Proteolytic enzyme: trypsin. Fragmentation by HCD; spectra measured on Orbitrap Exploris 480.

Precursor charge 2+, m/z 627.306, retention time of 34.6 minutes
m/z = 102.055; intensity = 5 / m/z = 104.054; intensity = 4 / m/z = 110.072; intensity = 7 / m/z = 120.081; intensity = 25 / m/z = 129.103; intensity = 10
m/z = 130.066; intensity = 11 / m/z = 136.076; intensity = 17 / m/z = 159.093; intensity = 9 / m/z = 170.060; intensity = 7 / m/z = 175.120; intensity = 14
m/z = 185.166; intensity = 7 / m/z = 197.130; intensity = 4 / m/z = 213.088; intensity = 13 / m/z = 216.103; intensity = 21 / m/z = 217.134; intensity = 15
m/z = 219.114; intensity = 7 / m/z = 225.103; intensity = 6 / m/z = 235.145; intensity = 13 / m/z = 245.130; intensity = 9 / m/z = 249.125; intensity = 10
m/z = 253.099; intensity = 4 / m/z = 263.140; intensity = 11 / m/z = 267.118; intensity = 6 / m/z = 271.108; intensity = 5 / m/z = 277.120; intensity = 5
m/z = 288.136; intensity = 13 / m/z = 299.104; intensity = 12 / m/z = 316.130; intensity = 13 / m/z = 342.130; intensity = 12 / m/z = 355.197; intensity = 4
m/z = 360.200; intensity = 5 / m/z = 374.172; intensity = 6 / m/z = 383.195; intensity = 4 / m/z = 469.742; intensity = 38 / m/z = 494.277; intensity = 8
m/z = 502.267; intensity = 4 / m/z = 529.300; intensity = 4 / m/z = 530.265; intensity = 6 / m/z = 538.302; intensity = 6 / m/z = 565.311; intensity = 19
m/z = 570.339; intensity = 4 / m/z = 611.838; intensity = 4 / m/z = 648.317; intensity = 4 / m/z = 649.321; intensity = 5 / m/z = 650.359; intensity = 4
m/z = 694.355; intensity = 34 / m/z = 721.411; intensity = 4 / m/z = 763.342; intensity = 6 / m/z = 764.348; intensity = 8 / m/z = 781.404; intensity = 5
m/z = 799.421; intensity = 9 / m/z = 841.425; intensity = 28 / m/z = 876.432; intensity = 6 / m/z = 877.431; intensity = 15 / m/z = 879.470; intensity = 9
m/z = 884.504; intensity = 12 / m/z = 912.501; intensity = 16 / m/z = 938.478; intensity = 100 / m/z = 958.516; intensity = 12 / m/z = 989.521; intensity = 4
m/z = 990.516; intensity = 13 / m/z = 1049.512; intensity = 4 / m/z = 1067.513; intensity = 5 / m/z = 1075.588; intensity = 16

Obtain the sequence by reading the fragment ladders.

The precursor at m/z 627.306, charge 2+, has a neutral mass of 1252.597 Da.

y ladder, starting at 19.018 for water plus a proton, read from the C-terminus:
y1 175.120: +156.102 = R
y(n) 494.277: +319.157 = tentatively R + Y, order unknown
y(n) 565.311: +71.034 = A
y(n) 694.355: +129.044 = E
y(n) 841.425: +147.070 = F
y(n) 938.478: +97.053 = P
y(n) 1067.513: +129.035 = E
Gap between the last y ion and the whole peptide (MH+): 186.09 = W

Together the steps give WEPFEA(319.157 Da)R, with each open stretch written as its mass.

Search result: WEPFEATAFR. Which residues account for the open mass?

319.157 = TAF (calculated 319.153)
Its calculated mass is 1252.588 Da, and the precursor gives 1252.597.

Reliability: confident, 99%
Fragment annotation: 175.120 y1 | 494.277 y4 | 565.311 y5 | 694.355 y6 | 841.425 y7 | 938.478 y8 | 469.742 y8++ | 1067.513 y9 | 316.130 b2 | 1049.512 y9-H2O | 288.136 a2 | 217.134 int(PF-CO) | 219.114 int(AF) | 245.130 int(PF) | 249.125 int(FE-CO) | 277.120 int(FE) | 374.172 int(EPF) | 102.055 imm E | 120.081 imm F | 159.093 imm W